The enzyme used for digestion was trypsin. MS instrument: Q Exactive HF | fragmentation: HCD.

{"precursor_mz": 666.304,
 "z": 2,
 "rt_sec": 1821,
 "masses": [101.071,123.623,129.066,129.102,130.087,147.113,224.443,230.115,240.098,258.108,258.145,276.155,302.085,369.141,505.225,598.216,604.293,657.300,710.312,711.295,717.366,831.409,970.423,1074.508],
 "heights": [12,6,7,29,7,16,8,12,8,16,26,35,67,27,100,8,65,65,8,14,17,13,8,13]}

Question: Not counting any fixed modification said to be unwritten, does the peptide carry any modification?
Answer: No, there is none to report.

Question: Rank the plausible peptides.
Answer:
  QEQDNIVGGDEK | high, 99%

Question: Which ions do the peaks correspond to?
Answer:
y1	147.11
y2	276.16
y5	505.23
y6	604.29
y10	1074.51
b2	258.11
y1-H2O	129.10
y1-NH3	130.09
y2-H2O	258.15
b2-H2O	240.10
b3-NH3	369.14
b5-NH3	598.22
b6-H2O	710.31
b6-NH3	711.30
a1	101.07
a2	230.12
p-H2O 2+	657.30

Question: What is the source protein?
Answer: DNA topoisomerase (At4g31210, F4JRX3), residues 283 to 294 (shared; other genes: 4).

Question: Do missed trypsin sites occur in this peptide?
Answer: None were missed.

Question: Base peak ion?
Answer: Identity of m/z 505.225: y5 - the last 5 residues (GGDEK), charge 1+.